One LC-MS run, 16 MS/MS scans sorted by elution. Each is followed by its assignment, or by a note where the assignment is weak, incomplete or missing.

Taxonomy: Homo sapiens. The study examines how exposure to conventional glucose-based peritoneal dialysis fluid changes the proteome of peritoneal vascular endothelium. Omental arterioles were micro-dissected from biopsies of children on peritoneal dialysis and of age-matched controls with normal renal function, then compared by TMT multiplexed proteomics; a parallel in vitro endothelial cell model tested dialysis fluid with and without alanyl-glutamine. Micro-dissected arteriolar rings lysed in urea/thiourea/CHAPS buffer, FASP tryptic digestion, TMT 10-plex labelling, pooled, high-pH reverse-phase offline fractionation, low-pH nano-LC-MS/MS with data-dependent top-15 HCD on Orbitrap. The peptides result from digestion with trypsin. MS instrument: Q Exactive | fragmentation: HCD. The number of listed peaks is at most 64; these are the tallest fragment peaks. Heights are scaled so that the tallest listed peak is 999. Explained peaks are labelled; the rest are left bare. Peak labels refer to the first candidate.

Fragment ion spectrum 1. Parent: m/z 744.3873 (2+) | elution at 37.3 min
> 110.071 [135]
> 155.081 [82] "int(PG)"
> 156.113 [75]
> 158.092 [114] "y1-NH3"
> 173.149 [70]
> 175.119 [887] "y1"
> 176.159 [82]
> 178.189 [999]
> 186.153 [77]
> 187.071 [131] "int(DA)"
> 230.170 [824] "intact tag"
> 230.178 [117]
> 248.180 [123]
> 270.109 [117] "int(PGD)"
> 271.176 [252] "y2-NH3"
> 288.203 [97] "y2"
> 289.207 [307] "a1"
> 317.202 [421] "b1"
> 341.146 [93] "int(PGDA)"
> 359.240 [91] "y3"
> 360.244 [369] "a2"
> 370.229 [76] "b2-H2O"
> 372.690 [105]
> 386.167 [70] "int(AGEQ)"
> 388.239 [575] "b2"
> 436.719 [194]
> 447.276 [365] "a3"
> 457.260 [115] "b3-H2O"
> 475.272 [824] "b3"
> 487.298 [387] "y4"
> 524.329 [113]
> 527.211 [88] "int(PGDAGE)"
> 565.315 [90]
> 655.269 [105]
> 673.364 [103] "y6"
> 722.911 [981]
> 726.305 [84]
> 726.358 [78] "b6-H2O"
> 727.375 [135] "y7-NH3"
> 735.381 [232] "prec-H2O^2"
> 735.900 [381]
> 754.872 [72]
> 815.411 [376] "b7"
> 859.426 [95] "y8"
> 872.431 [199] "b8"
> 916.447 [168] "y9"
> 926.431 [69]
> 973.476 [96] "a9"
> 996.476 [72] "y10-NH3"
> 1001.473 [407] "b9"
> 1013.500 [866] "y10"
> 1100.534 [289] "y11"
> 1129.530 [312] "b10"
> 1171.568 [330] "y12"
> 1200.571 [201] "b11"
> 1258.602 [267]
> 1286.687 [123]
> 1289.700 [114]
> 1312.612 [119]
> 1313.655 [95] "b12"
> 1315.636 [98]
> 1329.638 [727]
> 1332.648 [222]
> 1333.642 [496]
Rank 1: [TMT6plex]-SASPGDAGEQAIR
Estimated confidence: high

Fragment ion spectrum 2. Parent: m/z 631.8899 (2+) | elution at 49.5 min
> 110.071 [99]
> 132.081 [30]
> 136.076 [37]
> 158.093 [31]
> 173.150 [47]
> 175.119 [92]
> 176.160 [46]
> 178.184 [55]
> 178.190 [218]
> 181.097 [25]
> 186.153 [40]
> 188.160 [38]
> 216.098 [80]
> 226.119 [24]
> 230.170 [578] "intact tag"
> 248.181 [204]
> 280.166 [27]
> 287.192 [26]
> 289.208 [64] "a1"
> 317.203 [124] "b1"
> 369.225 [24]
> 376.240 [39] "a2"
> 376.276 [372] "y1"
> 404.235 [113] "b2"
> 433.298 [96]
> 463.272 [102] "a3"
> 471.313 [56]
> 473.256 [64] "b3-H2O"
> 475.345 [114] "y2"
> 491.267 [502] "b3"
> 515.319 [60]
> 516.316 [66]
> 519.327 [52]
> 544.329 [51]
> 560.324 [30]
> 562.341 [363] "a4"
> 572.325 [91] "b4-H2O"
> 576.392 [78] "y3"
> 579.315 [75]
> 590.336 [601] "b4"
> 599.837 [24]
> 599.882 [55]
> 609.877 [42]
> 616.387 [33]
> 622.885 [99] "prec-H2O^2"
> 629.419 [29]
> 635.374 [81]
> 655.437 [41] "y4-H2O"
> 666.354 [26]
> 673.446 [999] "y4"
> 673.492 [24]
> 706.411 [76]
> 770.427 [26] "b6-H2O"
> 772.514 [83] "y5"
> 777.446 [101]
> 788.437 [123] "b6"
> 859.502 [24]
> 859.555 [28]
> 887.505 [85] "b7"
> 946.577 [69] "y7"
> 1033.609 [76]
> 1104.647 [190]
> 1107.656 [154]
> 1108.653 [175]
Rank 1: [TMT6plex]-SSSVPTVK[TMT6plex]
Estimated confidence: high

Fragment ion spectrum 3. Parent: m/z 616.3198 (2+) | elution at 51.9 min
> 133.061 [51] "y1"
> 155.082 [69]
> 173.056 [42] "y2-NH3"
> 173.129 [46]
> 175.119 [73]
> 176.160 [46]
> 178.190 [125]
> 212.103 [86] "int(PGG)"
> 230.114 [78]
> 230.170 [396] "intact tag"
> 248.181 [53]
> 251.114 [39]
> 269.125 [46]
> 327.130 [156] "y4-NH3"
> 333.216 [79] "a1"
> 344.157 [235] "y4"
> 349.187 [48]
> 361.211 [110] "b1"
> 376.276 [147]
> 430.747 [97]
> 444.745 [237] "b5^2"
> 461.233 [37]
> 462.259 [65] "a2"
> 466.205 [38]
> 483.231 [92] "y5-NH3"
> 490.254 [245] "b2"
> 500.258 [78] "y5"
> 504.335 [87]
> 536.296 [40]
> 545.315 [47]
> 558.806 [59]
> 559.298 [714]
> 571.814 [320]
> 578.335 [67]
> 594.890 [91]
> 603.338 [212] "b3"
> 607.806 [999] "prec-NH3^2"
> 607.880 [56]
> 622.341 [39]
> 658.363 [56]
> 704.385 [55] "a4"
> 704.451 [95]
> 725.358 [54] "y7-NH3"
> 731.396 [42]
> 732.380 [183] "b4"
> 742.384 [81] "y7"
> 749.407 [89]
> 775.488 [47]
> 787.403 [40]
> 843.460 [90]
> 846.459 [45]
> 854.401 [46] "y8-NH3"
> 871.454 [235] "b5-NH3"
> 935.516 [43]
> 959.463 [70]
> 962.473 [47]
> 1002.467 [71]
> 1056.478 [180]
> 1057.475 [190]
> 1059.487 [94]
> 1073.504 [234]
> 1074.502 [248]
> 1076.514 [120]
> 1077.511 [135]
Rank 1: [TMT6plex]-MELERPGGN
Estimated confidence: high

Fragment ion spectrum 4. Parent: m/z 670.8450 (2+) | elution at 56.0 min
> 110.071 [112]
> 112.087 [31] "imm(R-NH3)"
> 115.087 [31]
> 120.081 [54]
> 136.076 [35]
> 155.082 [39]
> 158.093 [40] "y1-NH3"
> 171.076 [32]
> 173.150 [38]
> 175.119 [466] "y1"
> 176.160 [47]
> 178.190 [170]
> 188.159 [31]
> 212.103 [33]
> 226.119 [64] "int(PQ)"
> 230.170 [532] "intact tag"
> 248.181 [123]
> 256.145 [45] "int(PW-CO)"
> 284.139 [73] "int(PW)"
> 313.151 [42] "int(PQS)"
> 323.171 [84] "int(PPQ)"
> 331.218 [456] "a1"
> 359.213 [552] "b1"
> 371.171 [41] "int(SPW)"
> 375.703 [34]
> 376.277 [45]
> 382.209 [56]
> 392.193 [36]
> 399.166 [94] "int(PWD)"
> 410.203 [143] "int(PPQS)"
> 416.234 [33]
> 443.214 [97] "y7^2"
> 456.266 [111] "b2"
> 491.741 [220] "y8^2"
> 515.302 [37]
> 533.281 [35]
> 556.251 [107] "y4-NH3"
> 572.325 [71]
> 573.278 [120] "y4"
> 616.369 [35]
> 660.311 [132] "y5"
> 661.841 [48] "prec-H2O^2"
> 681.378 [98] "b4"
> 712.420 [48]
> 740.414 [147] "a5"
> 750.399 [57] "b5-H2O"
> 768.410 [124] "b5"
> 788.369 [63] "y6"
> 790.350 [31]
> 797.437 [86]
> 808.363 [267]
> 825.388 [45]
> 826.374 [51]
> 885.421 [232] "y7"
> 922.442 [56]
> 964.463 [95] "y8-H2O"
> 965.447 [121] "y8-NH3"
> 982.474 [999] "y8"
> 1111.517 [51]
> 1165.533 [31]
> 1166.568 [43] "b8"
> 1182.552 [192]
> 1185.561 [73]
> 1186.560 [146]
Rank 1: [TMT6plex]-EPPQSPWDR
Estimated confidence: high

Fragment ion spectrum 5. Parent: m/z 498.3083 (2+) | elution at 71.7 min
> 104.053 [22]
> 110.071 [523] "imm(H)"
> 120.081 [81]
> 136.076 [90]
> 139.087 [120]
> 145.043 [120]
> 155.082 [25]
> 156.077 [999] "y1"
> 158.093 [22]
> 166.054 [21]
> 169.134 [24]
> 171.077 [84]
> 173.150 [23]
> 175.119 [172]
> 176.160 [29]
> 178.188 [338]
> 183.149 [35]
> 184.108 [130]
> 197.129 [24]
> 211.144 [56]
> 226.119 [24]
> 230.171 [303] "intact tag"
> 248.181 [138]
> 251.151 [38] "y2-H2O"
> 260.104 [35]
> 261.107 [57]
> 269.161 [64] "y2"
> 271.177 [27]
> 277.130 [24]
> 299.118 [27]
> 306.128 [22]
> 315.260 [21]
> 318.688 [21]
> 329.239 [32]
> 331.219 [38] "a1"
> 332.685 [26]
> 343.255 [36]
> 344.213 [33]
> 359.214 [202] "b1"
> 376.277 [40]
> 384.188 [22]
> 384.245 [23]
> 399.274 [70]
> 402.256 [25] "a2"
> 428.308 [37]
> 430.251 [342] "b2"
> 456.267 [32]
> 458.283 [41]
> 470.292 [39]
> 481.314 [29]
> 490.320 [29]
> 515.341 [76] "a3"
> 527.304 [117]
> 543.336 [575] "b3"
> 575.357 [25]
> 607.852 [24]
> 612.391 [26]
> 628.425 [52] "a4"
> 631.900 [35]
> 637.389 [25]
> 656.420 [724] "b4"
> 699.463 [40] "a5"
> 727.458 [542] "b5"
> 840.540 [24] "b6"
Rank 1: [TMT6plex]-EAILAIH
Estimated confidence: fairly high

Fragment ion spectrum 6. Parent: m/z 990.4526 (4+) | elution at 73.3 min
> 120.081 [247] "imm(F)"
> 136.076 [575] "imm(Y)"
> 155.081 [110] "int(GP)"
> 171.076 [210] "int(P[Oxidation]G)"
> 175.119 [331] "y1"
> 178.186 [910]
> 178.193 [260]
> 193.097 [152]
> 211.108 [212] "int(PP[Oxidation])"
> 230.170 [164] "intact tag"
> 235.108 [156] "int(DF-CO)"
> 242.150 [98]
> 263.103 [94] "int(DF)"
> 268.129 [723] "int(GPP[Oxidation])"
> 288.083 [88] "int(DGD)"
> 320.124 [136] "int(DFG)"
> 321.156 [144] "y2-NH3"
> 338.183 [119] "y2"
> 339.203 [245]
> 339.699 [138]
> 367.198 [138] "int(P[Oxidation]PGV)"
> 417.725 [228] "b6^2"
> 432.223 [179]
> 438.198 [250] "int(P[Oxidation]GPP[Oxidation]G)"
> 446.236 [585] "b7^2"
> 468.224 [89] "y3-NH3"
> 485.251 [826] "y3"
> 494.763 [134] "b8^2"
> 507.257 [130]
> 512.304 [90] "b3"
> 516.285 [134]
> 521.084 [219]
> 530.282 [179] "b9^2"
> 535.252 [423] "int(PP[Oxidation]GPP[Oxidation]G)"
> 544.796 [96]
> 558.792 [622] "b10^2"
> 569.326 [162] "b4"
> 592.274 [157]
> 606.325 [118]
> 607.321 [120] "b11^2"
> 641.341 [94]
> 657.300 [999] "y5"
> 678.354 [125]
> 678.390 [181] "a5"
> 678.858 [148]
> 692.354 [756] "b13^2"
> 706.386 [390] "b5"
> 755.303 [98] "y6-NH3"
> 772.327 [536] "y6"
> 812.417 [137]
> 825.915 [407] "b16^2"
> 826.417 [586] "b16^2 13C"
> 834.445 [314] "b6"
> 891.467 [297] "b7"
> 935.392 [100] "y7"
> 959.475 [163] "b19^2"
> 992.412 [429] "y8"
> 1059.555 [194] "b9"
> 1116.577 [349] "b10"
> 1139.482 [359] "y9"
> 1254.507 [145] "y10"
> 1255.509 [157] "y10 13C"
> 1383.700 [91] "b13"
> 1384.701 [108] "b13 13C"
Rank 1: [TMT6plex]-GPQGHQGPAGPP[Oxidation]GPP[Oxidation]GPP[Oxidation]GP[Oxidation]PGVSGGGYDFGYDGDFYR
Estimated confidence: very low
Not ruled out: [TMT6plex]-GPQGHQGPAGPP[Oxidation]GPP[Oxidation]GP[Oxidation]PGPP[Oxidation]GVSGGGYDFGYDGDFYR, very low
Localization is not certain.

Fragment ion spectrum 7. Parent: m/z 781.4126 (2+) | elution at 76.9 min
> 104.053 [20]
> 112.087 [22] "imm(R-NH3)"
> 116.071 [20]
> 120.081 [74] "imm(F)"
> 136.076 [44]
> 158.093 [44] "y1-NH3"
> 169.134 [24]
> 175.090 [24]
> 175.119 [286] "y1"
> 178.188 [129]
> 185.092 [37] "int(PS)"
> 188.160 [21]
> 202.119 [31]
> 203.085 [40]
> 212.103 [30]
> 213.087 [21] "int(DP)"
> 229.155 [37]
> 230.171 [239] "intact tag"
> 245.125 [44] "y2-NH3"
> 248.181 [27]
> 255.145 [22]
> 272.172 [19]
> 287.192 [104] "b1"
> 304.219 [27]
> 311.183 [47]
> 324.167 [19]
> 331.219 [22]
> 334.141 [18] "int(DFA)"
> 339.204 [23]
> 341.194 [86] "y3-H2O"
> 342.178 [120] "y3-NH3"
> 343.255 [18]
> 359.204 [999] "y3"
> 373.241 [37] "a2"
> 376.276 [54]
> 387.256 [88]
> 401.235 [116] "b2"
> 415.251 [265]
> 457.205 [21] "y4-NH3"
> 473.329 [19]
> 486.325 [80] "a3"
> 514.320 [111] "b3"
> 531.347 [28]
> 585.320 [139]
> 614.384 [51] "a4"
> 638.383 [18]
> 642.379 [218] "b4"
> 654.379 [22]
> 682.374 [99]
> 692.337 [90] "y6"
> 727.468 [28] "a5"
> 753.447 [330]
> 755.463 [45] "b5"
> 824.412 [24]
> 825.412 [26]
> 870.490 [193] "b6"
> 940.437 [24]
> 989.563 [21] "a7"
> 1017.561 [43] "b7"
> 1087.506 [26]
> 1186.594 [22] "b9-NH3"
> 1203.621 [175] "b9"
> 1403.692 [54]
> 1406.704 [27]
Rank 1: [TMT6plex]-GNLQIDFADPSR
Estimated confidence: high

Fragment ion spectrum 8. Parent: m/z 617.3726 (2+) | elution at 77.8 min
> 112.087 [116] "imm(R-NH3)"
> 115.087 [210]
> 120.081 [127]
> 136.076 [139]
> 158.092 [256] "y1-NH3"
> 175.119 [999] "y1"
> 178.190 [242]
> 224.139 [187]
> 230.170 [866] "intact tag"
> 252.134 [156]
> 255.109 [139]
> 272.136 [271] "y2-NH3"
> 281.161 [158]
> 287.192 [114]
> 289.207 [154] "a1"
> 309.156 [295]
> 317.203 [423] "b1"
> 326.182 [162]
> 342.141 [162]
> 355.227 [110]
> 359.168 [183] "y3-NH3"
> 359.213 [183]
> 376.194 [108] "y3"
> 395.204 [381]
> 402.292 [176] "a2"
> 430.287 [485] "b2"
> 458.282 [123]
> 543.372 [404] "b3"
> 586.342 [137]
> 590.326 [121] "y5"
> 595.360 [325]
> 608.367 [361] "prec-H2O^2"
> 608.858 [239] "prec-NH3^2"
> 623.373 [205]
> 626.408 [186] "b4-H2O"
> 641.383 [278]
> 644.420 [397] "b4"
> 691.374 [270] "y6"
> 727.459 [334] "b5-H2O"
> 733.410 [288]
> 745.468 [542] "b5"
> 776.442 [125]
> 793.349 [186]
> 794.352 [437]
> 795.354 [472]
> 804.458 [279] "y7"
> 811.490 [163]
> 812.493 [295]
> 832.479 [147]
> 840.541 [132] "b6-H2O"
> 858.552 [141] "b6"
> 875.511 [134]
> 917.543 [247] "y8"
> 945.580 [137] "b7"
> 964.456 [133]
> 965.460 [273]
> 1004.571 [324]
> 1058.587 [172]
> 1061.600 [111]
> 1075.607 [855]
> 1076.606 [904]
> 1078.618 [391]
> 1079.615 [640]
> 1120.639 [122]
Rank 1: [TMT6plex]-SLLTTLSNR
Estimated confidence: high

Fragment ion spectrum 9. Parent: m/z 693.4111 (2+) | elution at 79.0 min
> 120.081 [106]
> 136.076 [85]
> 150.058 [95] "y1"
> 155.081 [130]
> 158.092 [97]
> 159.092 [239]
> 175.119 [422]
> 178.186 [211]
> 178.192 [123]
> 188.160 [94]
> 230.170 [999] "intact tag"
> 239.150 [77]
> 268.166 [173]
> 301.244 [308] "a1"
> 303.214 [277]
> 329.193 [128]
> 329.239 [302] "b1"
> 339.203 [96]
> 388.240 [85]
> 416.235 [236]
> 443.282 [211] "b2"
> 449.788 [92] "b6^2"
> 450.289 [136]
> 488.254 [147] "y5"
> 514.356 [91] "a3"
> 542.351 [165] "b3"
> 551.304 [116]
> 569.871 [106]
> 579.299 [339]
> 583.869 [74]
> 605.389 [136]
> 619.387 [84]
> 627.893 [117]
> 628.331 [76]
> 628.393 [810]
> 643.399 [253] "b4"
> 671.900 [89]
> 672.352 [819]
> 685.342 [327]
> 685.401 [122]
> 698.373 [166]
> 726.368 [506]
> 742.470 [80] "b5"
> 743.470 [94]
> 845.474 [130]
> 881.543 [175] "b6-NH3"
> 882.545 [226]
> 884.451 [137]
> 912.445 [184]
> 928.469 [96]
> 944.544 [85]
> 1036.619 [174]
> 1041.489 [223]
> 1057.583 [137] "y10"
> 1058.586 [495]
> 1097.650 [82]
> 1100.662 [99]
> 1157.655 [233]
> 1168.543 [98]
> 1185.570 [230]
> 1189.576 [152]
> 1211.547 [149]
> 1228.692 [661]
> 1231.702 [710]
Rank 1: [TMT6plex]-VNVTVRPGLAM
Estimated confidence: medium

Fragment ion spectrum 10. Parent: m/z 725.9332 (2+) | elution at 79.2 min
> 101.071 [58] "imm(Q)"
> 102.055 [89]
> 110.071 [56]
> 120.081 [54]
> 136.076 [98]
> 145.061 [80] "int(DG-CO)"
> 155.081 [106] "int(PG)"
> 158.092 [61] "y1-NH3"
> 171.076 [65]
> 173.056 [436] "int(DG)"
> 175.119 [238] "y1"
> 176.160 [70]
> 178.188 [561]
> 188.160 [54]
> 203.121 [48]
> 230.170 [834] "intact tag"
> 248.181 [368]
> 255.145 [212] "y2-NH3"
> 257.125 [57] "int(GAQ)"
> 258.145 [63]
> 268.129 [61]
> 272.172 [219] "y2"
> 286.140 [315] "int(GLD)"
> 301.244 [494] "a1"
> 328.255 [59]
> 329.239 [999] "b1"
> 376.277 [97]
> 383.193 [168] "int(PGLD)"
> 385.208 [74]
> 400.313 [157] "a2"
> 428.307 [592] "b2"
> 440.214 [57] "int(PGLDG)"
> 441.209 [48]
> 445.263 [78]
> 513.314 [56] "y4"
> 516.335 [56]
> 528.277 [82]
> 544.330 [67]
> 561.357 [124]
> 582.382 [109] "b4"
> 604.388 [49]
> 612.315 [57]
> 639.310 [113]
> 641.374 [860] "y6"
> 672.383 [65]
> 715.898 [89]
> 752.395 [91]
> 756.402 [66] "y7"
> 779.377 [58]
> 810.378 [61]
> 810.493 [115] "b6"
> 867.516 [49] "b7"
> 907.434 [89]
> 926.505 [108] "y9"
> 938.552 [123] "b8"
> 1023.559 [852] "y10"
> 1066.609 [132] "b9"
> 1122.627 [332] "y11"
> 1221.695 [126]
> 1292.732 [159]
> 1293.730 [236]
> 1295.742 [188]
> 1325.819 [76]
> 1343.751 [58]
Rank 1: [TMT6plex]-VVPGLDGAQIPR
Estimated confidence: high

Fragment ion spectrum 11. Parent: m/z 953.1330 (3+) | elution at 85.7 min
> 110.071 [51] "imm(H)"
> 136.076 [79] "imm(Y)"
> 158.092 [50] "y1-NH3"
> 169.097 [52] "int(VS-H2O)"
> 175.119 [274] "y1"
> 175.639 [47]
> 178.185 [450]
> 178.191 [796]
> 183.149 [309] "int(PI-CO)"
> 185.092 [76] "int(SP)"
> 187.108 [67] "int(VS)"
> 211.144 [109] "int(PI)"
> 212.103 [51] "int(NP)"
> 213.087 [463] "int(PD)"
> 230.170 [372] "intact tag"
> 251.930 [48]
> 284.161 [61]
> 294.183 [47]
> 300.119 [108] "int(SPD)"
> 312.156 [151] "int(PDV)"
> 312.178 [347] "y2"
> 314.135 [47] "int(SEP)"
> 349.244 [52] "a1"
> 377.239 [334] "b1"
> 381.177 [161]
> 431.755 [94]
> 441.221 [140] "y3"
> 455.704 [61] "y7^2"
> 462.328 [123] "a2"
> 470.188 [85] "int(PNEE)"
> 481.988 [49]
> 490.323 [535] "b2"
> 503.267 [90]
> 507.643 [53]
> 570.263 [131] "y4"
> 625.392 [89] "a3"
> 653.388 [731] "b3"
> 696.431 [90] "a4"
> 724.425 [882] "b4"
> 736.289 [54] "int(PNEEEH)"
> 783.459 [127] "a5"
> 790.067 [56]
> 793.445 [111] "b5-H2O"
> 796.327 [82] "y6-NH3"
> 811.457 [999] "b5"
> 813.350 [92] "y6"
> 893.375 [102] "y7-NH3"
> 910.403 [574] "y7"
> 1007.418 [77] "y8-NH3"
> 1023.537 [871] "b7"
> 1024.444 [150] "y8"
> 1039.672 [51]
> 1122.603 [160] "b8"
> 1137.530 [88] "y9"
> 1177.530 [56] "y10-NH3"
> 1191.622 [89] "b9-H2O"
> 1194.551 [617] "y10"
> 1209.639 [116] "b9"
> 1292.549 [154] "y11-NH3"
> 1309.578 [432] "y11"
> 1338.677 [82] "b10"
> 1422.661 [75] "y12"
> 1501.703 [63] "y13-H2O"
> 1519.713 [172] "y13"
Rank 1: [TMT6plex]-FLYASPDVSEPIDGLNPNEEEHR
Estimated confidence: high

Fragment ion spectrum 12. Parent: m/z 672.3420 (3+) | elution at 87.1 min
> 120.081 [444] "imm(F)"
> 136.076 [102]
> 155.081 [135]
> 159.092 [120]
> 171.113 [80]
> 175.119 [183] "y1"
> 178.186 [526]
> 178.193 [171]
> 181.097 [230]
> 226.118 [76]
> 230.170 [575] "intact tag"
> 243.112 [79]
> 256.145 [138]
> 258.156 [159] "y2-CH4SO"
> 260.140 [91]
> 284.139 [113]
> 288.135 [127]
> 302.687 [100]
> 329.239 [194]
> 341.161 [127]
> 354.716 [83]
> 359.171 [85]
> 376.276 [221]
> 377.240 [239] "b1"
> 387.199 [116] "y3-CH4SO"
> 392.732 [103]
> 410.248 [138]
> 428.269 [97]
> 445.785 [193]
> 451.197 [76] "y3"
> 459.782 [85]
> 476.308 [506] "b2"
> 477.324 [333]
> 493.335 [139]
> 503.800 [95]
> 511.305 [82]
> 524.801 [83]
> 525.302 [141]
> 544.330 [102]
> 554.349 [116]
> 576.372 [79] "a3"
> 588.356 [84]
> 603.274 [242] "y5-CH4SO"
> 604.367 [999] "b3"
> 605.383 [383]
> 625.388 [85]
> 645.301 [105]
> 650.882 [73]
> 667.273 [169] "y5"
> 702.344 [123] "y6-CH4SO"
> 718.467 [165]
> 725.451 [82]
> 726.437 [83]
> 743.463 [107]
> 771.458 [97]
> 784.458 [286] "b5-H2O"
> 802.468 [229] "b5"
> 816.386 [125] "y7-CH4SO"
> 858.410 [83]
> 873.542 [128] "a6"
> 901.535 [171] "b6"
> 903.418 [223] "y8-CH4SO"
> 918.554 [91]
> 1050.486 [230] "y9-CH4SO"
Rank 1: [TMT6plex]-FVQPTVFSNVTDEM[Oxidation]R
Estimated confidence: high

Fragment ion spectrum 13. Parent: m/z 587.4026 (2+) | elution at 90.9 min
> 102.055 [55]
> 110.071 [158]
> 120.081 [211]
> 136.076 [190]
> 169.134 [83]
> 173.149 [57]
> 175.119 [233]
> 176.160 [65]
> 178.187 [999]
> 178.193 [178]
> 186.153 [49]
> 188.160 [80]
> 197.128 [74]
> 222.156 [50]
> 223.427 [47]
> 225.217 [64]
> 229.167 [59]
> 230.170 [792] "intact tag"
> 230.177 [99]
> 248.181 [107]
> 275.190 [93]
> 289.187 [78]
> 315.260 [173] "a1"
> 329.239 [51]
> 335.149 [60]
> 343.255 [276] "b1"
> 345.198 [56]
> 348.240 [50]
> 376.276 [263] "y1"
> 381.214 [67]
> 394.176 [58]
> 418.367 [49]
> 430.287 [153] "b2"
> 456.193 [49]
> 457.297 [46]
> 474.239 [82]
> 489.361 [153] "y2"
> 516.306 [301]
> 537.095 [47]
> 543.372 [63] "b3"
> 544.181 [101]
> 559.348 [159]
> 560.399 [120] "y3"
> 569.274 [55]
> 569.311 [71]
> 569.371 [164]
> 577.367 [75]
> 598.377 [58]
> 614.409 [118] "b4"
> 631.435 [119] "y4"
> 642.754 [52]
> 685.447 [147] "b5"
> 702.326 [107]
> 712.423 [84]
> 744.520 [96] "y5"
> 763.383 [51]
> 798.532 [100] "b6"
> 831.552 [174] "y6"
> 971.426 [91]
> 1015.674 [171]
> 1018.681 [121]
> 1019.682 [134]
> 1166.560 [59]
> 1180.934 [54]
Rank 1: [TMT6plex]-ISLAAIK[TMT6plex]
Estimated confidence: low
Not ruled out: [TMT6plex]-LSLAALK[TMT6plex], low
Mass alone cannot separate the I and L versions.

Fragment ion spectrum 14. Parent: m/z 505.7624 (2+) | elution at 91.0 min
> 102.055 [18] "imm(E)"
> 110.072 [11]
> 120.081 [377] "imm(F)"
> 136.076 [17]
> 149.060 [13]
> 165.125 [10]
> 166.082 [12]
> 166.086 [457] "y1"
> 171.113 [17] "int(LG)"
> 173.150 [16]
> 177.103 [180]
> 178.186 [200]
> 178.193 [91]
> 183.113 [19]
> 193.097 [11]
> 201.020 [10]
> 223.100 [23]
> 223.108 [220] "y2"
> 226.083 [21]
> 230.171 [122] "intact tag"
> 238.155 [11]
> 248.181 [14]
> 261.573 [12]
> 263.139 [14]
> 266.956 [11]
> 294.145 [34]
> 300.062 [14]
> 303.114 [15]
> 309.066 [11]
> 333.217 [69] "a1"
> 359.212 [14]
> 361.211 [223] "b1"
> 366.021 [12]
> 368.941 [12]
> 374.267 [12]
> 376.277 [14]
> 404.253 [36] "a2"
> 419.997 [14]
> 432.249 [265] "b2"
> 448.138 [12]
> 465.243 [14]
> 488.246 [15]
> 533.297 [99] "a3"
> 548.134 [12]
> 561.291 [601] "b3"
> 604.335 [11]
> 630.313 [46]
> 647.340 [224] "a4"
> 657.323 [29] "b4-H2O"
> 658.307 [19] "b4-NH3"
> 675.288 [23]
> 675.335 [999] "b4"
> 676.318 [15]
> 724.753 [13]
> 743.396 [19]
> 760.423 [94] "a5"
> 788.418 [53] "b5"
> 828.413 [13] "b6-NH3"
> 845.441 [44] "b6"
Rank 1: [TMT6plex]-MAENLGF
Estimated confidence: high

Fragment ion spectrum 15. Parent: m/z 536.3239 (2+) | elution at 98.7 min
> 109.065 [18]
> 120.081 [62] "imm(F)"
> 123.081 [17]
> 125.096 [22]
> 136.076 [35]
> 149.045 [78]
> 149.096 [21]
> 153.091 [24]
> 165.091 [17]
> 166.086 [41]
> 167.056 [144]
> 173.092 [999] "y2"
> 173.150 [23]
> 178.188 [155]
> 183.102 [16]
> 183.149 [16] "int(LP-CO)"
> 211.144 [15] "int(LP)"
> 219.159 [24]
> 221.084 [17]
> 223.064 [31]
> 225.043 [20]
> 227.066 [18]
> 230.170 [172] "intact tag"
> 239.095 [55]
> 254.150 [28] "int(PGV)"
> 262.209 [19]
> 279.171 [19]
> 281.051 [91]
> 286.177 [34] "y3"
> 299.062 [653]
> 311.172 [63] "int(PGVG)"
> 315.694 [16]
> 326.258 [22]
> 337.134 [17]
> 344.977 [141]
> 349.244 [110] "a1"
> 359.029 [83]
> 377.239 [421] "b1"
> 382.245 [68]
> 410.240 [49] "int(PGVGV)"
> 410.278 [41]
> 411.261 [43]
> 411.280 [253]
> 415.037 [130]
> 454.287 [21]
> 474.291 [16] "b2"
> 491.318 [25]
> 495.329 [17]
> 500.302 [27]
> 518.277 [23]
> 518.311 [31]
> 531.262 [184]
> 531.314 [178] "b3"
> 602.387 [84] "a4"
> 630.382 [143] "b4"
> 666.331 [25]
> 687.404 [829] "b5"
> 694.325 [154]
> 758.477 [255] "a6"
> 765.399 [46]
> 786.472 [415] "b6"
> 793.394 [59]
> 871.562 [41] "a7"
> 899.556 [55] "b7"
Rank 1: [TMT6plex]-FPGVGVLPG
Estimated confidence: high

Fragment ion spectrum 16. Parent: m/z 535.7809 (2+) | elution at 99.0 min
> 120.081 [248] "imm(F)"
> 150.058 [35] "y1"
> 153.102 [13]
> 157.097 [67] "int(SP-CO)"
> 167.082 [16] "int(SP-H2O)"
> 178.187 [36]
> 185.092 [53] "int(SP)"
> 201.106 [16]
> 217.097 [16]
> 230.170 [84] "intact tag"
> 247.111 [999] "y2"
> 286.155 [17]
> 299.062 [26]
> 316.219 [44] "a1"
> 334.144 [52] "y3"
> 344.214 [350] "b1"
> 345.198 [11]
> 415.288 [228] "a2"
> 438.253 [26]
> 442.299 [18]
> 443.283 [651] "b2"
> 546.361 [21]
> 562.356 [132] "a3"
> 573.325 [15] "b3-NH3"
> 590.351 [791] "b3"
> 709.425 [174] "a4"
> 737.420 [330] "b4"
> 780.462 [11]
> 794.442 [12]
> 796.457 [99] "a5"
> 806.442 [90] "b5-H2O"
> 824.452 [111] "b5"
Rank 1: [TMT6plex]-NVFFSPM
Estimated confidence: high